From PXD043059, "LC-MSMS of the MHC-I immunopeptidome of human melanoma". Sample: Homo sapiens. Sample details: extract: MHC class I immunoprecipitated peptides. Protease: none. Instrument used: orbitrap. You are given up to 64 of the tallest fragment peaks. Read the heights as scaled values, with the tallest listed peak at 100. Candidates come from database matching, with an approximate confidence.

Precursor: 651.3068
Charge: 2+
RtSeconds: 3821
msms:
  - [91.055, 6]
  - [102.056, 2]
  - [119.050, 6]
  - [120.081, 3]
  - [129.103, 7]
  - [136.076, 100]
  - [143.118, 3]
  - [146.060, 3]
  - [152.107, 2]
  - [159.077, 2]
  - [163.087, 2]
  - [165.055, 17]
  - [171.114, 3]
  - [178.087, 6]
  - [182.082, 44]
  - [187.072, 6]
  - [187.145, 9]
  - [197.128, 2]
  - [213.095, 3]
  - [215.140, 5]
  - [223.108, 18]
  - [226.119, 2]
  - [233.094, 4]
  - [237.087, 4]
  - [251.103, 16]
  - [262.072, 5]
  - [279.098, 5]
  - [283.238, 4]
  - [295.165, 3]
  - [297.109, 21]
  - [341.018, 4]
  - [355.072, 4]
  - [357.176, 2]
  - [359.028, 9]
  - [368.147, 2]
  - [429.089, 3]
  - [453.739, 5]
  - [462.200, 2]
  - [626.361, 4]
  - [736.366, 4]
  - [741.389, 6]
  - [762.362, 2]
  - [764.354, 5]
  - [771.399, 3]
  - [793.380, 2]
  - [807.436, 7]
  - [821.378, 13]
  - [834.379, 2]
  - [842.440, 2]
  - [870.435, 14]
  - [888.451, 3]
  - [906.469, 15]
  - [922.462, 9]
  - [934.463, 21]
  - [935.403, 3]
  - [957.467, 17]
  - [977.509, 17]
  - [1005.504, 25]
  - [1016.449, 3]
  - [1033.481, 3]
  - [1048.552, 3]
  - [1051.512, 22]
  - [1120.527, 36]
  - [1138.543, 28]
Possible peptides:
1) YSEDRIGLADY: confident
PTMs: none
Mass error: +4.2 ppm
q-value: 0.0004
From protein: SUN domain-containing protein 2 (SUN2, Q9UH99)
Location: 539-549
Taxon: Homo sapiens
Order not fixed by the main ion series: R5-I6
Assigned peaks: 102.056 [imm. E], 136.076 [imm. Y], 143.118 [internal IG-CO], 159.077 [internal AD-CO], 171.114 [internal IG], 182.082 [y1], 187.072 [internal AD], 223.108 [a2], 233.094 [b2-H2O], 251.103 [b2], 279.098 [y2-H2O], 297.109 [y2], 357.176 [internal GLAD], 368.147 [y3], 736.366 [a6], 764.354 [b6], 807.436 [y7], 821.378 [b7], 906.469 [a8], 922.462 [y8], 934.463 [b8], 977.509 [a9], 1005.504 [b9], 1033.481 [y9-H2O], 1051.512 [y9], 1120.527 [b10], 1138.543 [y10]